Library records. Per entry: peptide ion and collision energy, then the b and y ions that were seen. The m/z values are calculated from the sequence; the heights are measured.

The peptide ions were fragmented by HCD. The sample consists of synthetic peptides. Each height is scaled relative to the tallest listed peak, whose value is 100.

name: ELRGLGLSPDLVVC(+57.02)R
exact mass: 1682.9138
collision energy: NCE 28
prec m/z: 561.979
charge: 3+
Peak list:
175.119 <5> = y1, 335.150 <9> = y2,
370.227 <1> = b7^2, 399.235 <1> = b3,
413.743 <8> = b8^2, 429.729 <100> = y7^2,
434.218 <60> = y3, 473.245 <12> = y8^2,
519.783 <6> = b10^2, 533.286 <58> = y4,
569.341 <5> = b5, 576.325 <9> = b11^2,
626.362 <14> = b6, 646.370 <39> = y5,
739.446 <39> = b7, 761.397 <38> = y6,
826.478 <88> = b8, 858.450 <51> = y7,
945.482 <7> = y8, 1038.558 <22> = b10,
1151.642 <6> = b11

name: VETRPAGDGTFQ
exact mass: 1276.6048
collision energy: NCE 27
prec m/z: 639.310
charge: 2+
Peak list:
147.076 <100> = y1, 229.118 <14> = b2,
294.145 <66> = y2, 330.166 <2> = b3,
395.193 <2> = y3, 413.706 <1> = b8^2,
442.217 <2> = b9^2, 452.214 <2> = y4,
474.730 <3> = y9^2, 486.267 <25> = b4,
492.741 <12> = b10^2, 525.254 <2> = y10^2,
566.275 <8> = b11^2, 567.241 <2> = y5,
583.320 <1> = b5, 589.775 <1> = y11^2,
624.262 <5> = y6, 654.357 <13> = b6,
695.299 <1> = y7, 711.378 <6> = b7,
792.352 <14> = y8, 826.405 <21> = b8,
883.427 <15> = b9, 948.453 <6> = y9,
984.474 <85> = b10, 1049.501 <19> = y10,
1131.543 <85> = b11, 1178.544 <4> = y11

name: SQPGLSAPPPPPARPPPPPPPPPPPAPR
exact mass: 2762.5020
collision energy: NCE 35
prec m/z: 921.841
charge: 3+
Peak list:
172.108 <5> = y3^2, 175.119 <4> = y1,
216.098 <11> = b2, 269.161 <2> = y5^2,
272.172 <3> = y2, 313.151 <3> = b3,
317.687 <1> = y6^2, 343.209 <1> = y3,
366.214 <3> = y7^2, 370.172 <3> = b4,
414.740 <3> = y8^2, 440.262 <2> = y4,
463.266 <4> = y9^2, 483.256 <1> = b5,
511.793 <5> = y10^2, 537.314 <4> = y5,
560.319 <4> = y11^2, 570.288 <1> = b6,
608.846 <4> = y12^2, 634.367 <6> = y6,
641.325 <3> = b7, 657.372 <1> = y13^2,
705.898 <4> = y14^2, 731.420 <9> = y7,
828.473 <12> = y8, 867.994 <6> = y17^2,
916.520 <17> = y18^2, 925.525 <12> = y9,
965.047 <31> = y19^2, 1013.573 <28> = y20^2,
1022.578 <8> = y10, 1062.099 <100> = y21^2,
1097.618 <12> = y22^2, 1119.631 <5> = y11,
1141.134 <15> = y23^2, 1197.676 <2> = y24^2,
1216.684 <7> = y12, 1226.187 <2> = y25^2,
1274.713 <5> = y26^2, 1313.736 <3> = y13,
1410.789 <19> = y14

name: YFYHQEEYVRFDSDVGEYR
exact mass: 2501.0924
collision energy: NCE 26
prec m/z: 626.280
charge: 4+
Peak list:
175.119 <7> = y1, 262.627 <7> = y4^2,
311.139 <12> = b2, 312.161 <3> = y5^2,
338.182 <27> = y2, 467.225 <10> = y3,
524.246 <100> = y4, 622.289 <15> = y10^2,
623.315 <17> = y5, 627.269 <11> = b14^3,
671.823 <9> = y11^2, 676.973 <22> = y16^3,
708.323 <3> = b10^2, 731.328 <78> = y17^3,
753.355 <20> = y12^2, 780.350 <49> = y18^3,
940.400 <94> = b14^2, 940.401 <94> = y8,
946.427 <16> = y15^2, 989.934 <4> = b15^2

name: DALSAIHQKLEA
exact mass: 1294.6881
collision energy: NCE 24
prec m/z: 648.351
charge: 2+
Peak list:
187.071 <13> = b2, 219.098 <7> = y2,
300.155 <16> = b3, 332.182 <8> = y3,
363.201 <1> = y6^2, 387.187 <8> = b4,
419.743 <1> = y7^2, 455.261 <3> = y8^2,
458.225 <12> = b5, 460.277 <8> = y4,
482.764 <6> = b9^2, 498.777 <17> = y9^2,
539.306 <40> = b10^2, 555.319 <21> = y10^2,
571.309 <10> = b6, 588.335 <11> = y5,
590.838 <11> = y11^2, 603.828 <100> = b11^2,
708.367 <11> = b7, 725.394 <27> = y6,
836.426 <8> = b8, 838.478 <11> = y7,
909.515 <9> = y8, 964.521 <13> = b9,
996.547 <18> = y9, 1077.605 <10> = b10,
1109.631 <3> = y10

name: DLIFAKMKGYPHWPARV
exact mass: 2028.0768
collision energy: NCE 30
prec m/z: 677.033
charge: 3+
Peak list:
118.086 <9> = y1, 229.118 <100> = b2,
342.202 <42> = b3, 383.211 <4> = y6^2,
431.738 <35> = y7^2, 442.277 <80> = y4,
489.271 <10> = b4, 541.780 <6> = y9^2,
605.828 <14> = y10^2, 628.357 <58> = y5,
671.348 <46> = y11^2, 701.371 <19> = b12^2,
735.395 <38> = y12^2, 765.415 <20> = y6,
770.914 <58> = y13^2, 794.411 <13> = b13^2,
844.448 <91> = y14^2, 862.468 <38> = y7,
900.990 <60> = y15^2, 1082.553 <16> = y9,
1167.623 <8> = b10, 1210.648 <7> = y10

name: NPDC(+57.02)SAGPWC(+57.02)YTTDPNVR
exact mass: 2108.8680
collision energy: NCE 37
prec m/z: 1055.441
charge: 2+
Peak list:
175.119 <7> = y1, 212.103 <10> = b2,
274.187 <1> = y2, 327.130 <1> = b3,
485.283 <100> = y4, 487.161 <1> = b4,
600.310 <1> = y5, 701.358 <2> = y6,
802.405 <5> = y7, 965.469 <6> = y8,
1125.499 <8> = y9, 1408.631 <9> = y11,
1465.653 <9> = y12, 1536.690 <4> = y13

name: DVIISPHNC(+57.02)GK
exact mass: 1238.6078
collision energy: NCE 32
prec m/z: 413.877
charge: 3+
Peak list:
147.113 <6> = y1, 204.134 <5> = y2,
215.103 <44> = b2, 308.137 <83> = y5^2,
328.187 <4> = b3, 356.663 <100> = y6^2,
364.165 <14> = y3, 400.179 <54> = y7^2,
456.721 <16> = y8^2, 478.208 <49> = y4,
513.263 <7> = y9^2, 615.267 <77> = y5,
712.320 <80> = y6, 799.352 <71> = y7,
912.436 <13> = y8

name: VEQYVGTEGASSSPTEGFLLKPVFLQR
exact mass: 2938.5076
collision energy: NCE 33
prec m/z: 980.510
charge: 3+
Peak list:
175.119 <12> = y1, 229.118 <26> = b2,
303.178 <6> = y2, 357.177 <74> = b3,
416.262 <7> = y3, 444.277 <1> = y7^2,
520.240 <34> = b4, 563.330 <10> = y4,
619.309 <9> = b5, 659.406 <3> = y11^2,
662.398 <2> = y5, 676.330 <1> = b6,
723.927 <2> = y12^2, 759.451 <100> = y6,
774.451 <1> = y13^2, 777.378 <2> = b7,
822.977 <20> = y14^2, 866.493 <10> = y15^2,
887.546 <30> = y7, 906.420 <2> = b8,
910.009 <6> = y16^2, 953.525 <10> = y17^2,
963.442 <1> = b9, 989.044 <3> = y18^2,
1000.630 <18> = y8, 1017.555 <12> = y19^2,
1034.479 <1> = b10, 1082.076 <5> = y20^2,
1113.714 <11> = y9, 1132.600 <2> = y21^2,
1161.110 <13> = y22^2, 1210.645 <5> = y23^2,
1260.783 <4> = y10, 1292.176 <1> = y24^2,
1317.804 <15> = y11, 1446.847 <4> = y12,
1547.894 <2> = y13, 1644.947 <15> = y14,
1731.979 <3> = y15, 1819.011 <2> = y16,
1906.043 <1> = y17

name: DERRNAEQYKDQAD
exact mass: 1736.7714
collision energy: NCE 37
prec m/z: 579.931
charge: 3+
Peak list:
134.045 <28> = y1, 205.082 <21> = y2,
245.077 <3> = b2, 279.143 <8> = b4^2,
333.140 <2> = y3, 336.165 <6> = b5^2,
371.683 <3> = b6^2, 401.178 <2> = b3,
436.204 <25> = b7^2, 500.234 <68> = b8^2,
557.279 <3> = b4, 576.262 <4> = y5,
581.765 <100> = b9^2, 645.813 <74> = b10^2,
703.326 <76> = b11^2, 767.356 <11> = b12^2,
867.384 <2> = y7, 871.402 <2> = b7,
999.460 <2> = b8, 1162.524 <2> = b9

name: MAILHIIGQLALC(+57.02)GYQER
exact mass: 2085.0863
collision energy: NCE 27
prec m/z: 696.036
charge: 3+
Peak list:
175.119 <9> = y1, 406.671 <21> = y6^2,
463.213 <20> = y7^2, 489.284 <30> = b9^2,
545.826 <28> = b10^2, 581.344 <27> = b11^2,
652.305 <68> = y5, 679.396 <8> = b6,
792.480 <9> = b7, 812.336 <100> = y6,
885.970 <8> = y15^2, 925.420 <64> = y7,
942.512 <8> = y16^2, 977.560 <61> = b9,
996.457 <30> = y8, 1090.644 <11> = b10,
1161.681 <28> = b11

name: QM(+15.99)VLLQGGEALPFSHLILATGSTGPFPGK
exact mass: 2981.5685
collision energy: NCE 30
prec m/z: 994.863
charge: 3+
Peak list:
147.113 <6> = y1, 204.134 <8> = y2,
276.101 <48> = b2, 301.187 <100> = y3,
375.170 <33> = b3, 488.254 <29> = b4,
545.308 <13> = y5, 601.338 <18> = b5,
602.330 <22> = y6, 703.377 <9> = y7,
790.409 <13> = y8, 847.431 <28> = y9,
913.994 <42> = y18^2, 948.479 <36> = y10,
970.536 <10> = y19^2, 1019.516 <39> = y11,
1099.086 <11> = y22^2, 1127.597 <40> = y23^2,
1132.600 <49> = y12, 1191.626 <13> = y24^2,
1245.684 <35> = y13, 1248.168 <16> = y25^2,
1304.710 <11> = y26^2, 1358.768 <20> = y14,
1495.827 <12> = y15, 1826.980 <12> = y18

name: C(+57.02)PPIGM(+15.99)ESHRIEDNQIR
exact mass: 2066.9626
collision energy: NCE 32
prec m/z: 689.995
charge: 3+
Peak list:
175.119 <7> = y1, 258.091 <8> = b2,
355.143 <10> = b3, 468.228 <4> = b4,
530.305 <18> = y4, 590.813 <1> = y9^2,
634.329 <8> = y10^2, 645.331 <2> = y5,
698.850 <2> = y11^2, 774.374 <2> = y6,
800.878 <38> = y13^2, 857.420 <13> = y14^2,
887.458 <2> = y7, 905.947 <100> = y15^2